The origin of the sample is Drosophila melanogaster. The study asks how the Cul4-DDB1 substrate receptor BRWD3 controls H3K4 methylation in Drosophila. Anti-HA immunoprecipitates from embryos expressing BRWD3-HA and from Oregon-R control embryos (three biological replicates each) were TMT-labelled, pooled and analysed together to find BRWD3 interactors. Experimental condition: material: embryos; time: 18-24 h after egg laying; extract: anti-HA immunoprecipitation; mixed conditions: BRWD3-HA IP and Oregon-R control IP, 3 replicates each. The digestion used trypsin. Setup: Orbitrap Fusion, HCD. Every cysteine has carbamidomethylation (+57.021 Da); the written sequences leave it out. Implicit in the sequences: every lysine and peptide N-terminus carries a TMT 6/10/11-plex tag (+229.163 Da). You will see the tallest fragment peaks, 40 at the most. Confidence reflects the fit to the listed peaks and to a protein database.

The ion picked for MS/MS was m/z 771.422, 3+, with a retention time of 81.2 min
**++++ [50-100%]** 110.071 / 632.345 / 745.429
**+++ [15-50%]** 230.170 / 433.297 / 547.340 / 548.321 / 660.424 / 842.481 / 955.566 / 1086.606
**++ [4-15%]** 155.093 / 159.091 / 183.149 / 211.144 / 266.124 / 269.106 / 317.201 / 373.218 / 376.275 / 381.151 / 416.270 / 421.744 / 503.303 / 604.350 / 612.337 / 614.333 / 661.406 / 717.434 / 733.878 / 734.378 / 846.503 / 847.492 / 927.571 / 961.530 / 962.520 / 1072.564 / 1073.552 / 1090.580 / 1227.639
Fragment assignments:
376.275: y1 +K
433.297: y2 +G
547.340: y3 +N
660.424: y4 +L
846.503: y5 +W
961.530: y6 +D
317.201: b1 +S
416.270: b2 +V
503.303: b3 +S
632.345: b4 +E
745.429: b5 +L
842.481: b6 +P
955.566: b7 +I
1086.606: b8 +M
612.337: b9++ +H
733.878: b11++ +QD
1072.564: y7-NH3
614.333: b4-H2O
604.350: a4
717.434: a5
927.571: a7
183.149: int(LP-CO)
211.144: int(LP)
266.124: int(HQ)
269.106: int(MH)
381.151: int(HQD)
110.071: immonium H
159.091: immonium W
230.170: tag ion
734.378: b11++ iso1
Top hit: SVSELPIMHQDWLNGK
ID confidence: 0.99
Could also be: none close
PTMs: only the fixed ones
Monoisotopic mass: 2311.2400 Da
Matched intensity: 86%
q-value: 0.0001
Neutral mass: 2311.244 Da
Order not fixed by the main ion series: none